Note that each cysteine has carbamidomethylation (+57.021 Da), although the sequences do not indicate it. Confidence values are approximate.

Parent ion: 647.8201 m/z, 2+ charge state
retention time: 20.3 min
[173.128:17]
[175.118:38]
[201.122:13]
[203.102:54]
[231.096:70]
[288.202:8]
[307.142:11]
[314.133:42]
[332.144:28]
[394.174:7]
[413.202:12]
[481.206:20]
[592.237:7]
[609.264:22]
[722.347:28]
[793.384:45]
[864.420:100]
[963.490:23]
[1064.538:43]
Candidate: TETVAAIQSSCK - confident, 99%
Molecular formula: C52H91N15O21S
Calculated monoisotopic mass: 1293.6235 Da
Precursor mass error: +1.7 ppm
Bond coverage: 9 of 11
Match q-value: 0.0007
Measured neutral mass: 1293.626 Da
Residues the ladder does not order: T1-E2, C11-K12
Fragment assignments:
173.128 → int TV-CO
201.122 → int TV
203.102 → a2
231.096 → b2
307.142 → y2
314.133 → b3-H2O
332.144 → b3
394.174 → y3
413.202 → b4-H2O
481.206 → y4
592.237 → y5-NH3
609.264 → y5
722.347 → y6
793.384 → y7
864.420 → y8
963.490 → y9
1064.538 → y10

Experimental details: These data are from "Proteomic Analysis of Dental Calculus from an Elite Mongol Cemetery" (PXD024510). Proteolysis: trypsin. MS used: Q Exactive.